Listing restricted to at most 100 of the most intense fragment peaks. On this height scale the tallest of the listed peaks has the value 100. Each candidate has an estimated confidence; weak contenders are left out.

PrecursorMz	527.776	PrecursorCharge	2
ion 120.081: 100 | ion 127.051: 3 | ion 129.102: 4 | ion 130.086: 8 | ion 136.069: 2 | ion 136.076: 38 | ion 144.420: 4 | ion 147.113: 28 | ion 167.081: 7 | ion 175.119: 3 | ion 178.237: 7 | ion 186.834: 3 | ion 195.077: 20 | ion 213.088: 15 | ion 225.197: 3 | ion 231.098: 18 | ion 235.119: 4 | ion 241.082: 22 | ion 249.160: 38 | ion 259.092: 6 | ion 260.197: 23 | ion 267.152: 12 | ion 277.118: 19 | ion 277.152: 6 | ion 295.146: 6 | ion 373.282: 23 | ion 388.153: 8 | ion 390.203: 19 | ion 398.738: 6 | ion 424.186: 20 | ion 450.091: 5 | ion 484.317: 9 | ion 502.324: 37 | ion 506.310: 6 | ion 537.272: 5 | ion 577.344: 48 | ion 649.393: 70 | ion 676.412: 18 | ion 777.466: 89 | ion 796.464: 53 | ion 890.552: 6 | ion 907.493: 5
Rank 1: EEFFELLK
Probability: 95%
Runners-up: EEFFEILK (5%)
Mods: none
Formula: C51H75N9O15
Explained intensity: 61%
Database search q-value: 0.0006
Measured neutral mass: 1053.537 Da
Residues whose order the peaks leave open: none
Matched peaks for the leading candidate: Imm-F (120.081); y1-H2O (129.102); y1-NH3 (130.086); y1 (147.113); a2 (231.098); b2-H2O (241.082); b2 (259.092); y2 (260.197); int. FF-CO (267.152); int. EF (277.118); int. FF (295.146); y3 (373.282); b3-H2O (388.153); int. FEL (390.203); y6++ (398.738); int. EFF (424.186); y4-H2O (484.317); y4 (502.324); int. FFEL (537.272); y5 (649.393); y6 (796.464); y7-H2O (907.493)

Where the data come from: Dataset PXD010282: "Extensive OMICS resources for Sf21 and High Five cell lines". The study's record names Spodoptera frugiperda and Trichoplusia ni. Sample conditions: strain: High Five; material: cells; extract: tryptic peptides, high pH reversed-phase prefractionated; method: MaxQuant Andromeda peak list, HCD FTMS. For digestion, trypsin was used. Where isotope peaks gave a fragment's charge, it was converted to its singly charged m/z.